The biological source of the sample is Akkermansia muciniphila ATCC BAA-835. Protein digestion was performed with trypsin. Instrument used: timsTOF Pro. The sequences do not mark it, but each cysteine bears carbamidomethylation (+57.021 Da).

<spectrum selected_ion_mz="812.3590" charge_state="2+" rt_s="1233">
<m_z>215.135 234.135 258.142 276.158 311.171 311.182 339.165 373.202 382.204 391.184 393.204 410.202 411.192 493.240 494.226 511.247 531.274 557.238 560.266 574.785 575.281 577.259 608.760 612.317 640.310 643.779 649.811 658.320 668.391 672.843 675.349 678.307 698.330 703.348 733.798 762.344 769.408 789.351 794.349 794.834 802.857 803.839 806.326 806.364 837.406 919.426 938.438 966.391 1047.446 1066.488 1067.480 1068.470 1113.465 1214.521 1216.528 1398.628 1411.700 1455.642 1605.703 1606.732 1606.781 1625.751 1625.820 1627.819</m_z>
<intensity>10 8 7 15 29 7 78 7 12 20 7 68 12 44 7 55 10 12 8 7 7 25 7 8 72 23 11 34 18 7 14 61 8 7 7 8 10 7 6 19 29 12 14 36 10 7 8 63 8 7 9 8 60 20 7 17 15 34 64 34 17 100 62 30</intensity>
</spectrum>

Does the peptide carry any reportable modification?
Yes, cyclisation to pyroglutamate on the N-terminus.

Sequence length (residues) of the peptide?
Residue count: 13.

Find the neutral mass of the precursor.
In daltons, 1622.703, from (m/z − 1.00728) × 2.

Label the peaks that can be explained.
276.158 is y2 +EK | 391.184 is y3 +D | 577.259 is y4 +W | 678.307 is y5 +T | 806.364 is y6 +Q | 966.391 is y7 +C | 1113.465 is y8 +F | 557.238 is y8++ | 1214.521 is y9 +T | 1398.628 is y11 +LA | 339.165 is b3 +[Gln->pyro-Glu]-QNL | 410.202 is b4 +A | 511.247 is b5 +T | 658.320 is b6 +F | 1047.446 is b9 +CQT | 258.142 is y2-H2O | 789.351 is y6-NH3 | 493.240 is b5-H2O | 494.226 is b5-NH3 | 640.310 is b6-H2O | 1216.528 is b10-NH3 | 311.171 is a3 | 803.839 is parent-NH3++

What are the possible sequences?
[Gln->pyro-Glu]-QNLATFCQTWDEK 99%

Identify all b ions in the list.
b3, b4, b5, b6 and b9.

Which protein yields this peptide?
Glutamate decarboxylase (Amuc_0372, B2UN99), residues 58 to 70.